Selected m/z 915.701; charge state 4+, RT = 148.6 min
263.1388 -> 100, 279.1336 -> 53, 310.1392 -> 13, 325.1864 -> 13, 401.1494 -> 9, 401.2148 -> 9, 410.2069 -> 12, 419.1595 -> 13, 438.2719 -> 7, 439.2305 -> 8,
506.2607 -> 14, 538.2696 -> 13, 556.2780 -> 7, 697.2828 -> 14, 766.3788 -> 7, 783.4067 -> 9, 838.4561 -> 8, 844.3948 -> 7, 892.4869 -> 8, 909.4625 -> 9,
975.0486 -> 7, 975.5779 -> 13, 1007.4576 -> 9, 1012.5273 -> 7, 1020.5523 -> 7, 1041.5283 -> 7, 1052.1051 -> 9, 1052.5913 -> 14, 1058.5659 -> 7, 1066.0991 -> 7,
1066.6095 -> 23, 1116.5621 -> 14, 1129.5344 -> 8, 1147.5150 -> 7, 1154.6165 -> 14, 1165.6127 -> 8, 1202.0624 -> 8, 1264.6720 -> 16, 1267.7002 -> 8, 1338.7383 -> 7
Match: YVGHTSQAYWNM(ox)IGPFGGATAAVMLQAALVHPER (confidence 55%)
Observed mass: 3658.775 Da
Peak identities:
| m/z | ion |
|---|---|
| 401.2148 | y3 |
| 538.2696 | y4 |
| 892.4869 | y8 |
| 1020.5523 | y9 |
| 1264.6720 | y11 |
| 263.1388 | b2 |
| 844.3948 | b8 |
| 1007.4576 | b9 |

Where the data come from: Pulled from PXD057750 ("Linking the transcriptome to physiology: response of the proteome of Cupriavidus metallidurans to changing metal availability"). The sample material stems from Cupriavidus metallidurans CH34. Conditions of this sample: medium: Tris-buffered mineral salt medium with sodium gluconate. Digestion was done with trypsin. Instrument used: Orbitrap Exploris 480. Fragmentation used: HCD.